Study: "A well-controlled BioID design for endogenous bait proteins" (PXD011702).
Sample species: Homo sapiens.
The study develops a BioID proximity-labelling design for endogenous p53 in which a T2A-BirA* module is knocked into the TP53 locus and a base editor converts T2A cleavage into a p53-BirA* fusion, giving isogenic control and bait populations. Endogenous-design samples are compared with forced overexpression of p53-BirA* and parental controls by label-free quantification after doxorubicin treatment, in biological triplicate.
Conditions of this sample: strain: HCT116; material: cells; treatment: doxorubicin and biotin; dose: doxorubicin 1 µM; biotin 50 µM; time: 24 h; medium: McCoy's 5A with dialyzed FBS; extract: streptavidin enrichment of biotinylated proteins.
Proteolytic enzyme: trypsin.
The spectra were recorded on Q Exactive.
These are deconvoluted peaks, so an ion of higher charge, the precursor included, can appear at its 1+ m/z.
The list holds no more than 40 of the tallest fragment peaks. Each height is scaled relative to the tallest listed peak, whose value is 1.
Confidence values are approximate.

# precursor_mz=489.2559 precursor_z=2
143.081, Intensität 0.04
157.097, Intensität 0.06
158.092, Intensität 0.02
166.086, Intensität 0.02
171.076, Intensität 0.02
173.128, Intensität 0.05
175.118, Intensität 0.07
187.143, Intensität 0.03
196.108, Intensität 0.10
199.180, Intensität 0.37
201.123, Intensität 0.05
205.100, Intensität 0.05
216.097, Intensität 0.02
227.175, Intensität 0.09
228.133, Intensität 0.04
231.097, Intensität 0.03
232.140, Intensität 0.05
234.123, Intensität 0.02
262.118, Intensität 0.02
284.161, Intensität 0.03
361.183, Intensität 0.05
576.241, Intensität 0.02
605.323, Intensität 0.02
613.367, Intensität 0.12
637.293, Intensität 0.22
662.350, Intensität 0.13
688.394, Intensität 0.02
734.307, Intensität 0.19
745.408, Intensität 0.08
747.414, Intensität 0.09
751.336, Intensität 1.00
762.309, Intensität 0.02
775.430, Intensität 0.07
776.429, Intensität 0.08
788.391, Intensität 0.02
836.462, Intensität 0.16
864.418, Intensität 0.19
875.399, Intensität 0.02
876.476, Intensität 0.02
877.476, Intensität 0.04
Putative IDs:
1. IINFEEGR - very strong
Modifications: none; Precursor error: -0.6 ppm; Explained intensity: 63%; Backbone bonds with an ion: 6 of 7; Protein match: Fructose-2,6-bisphosphatase TIGAR (TIGAR, Q9NQ88); Protein positions: 239-246; Protein's organism: Homo sapiens; Observed mass: 976.497 Da; Specificity: one end was not made by the enzyme
Fragment assignments:
175.118	y(1)
232.140	y(2)
361.183	y(3)
637.293	y(5)
751.336	y(6)
864.418	y(7)
227.175	b(2)
158.092	y(1)-NH3
734.307	y(6)-NH3
199.180	a(2)
228.133	internal IN
234.123	internal NF-CO
262.118	internal NF